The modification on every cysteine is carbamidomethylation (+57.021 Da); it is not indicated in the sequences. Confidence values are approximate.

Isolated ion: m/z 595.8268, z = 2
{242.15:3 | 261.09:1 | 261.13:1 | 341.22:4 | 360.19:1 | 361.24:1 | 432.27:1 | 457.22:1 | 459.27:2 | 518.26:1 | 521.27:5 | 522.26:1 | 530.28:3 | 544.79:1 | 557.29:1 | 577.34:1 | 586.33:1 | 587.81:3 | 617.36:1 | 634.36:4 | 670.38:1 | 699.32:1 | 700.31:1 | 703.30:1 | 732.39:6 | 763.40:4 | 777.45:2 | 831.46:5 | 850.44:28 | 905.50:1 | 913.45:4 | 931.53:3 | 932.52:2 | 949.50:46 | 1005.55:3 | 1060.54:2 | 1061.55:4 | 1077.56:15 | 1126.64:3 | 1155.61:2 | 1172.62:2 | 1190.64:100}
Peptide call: IQVSELCK(hib)K
Match confidence: 0.85
Chemical formula: C51H91N13O17S
Mass error: +1.2 ppm
Bonds covered: 6 of 8
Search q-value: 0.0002
Source protein: Golgi apparatus protein 1 (Glg1, Q61543)
Observed mass: 1189.639 Da
What each peak is: {"b2": 242.15, "b3": 341.22, "y3": 521.27, "y8-18(2+)": 530.28, "b5": 557.29, "y4": 634.36, "b6": 670.38, "y5": 763.40, "y6": 850.44, "y7": 949.50, "y8-17": 1060.54, "y8": 1077.56, "parent": 1190.64}

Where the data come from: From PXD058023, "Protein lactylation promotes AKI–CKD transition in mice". Species of origin: Mus musculus. Recorded for this sample: material: kidney. The sample was digested using trypsin. MS/MS acquired on timsTOF Pro. The peak lists were processed by MaxQuant, which moves fragments of known charge to their 1+ m/z.